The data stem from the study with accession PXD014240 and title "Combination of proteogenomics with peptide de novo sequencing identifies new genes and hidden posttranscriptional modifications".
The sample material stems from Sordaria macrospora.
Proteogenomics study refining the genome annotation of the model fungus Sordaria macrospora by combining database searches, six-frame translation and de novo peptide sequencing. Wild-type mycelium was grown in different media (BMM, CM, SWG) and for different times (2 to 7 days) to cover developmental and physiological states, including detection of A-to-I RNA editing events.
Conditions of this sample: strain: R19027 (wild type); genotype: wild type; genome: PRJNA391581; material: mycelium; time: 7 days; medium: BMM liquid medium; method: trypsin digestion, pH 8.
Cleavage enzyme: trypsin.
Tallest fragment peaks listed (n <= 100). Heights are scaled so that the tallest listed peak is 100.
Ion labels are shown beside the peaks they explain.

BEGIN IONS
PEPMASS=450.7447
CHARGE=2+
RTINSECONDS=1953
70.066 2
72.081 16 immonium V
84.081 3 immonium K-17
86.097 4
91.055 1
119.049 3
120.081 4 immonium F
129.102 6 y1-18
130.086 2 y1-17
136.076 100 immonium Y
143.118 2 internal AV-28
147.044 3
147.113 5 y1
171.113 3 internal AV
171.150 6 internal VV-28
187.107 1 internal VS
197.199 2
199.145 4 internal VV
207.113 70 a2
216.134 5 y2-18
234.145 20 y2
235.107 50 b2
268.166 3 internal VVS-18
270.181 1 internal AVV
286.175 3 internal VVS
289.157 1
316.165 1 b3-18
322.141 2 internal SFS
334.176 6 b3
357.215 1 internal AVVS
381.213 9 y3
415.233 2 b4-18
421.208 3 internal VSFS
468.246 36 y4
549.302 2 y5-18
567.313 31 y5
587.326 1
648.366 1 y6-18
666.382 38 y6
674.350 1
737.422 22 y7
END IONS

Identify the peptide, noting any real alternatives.
- YAVVSFSK	99%

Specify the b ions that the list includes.
b2 and b3.

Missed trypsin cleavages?
Missed sites: 0.